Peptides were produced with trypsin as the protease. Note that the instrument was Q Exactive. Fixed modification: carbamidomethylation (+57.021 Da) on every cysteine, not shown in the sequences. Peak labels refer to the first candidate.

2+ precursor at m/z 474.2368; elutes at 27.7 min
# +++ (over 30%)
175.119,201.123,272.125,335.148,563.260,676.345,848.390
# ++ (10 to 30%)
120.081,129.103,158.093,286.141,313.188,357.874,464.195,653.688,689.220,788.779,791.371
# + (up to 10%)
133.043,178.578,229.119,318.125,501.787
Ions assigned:
y1	175.119
y2	335.148
y3	464.195
y4	563.260
y5	676.345
y6	791.371
y7	848.390
b3	272.125
y1-NH3	158.093
y2-NH3	318.125
a2	129.103
int. DI-CO	201.123
int. DI	229.119
int. GDI	286.141
imm C(cam)	133.043
Candidates:
1. VGDIVECR, probability 99%
Mods: only the fixed ones | Theoretical neutral mass: 946.4542 Da | Precursor mass error: +5.1 ppm | Matched intensity: 83% | Cleavages seen: 7 of 7 | Order not fixed by the main ion series: none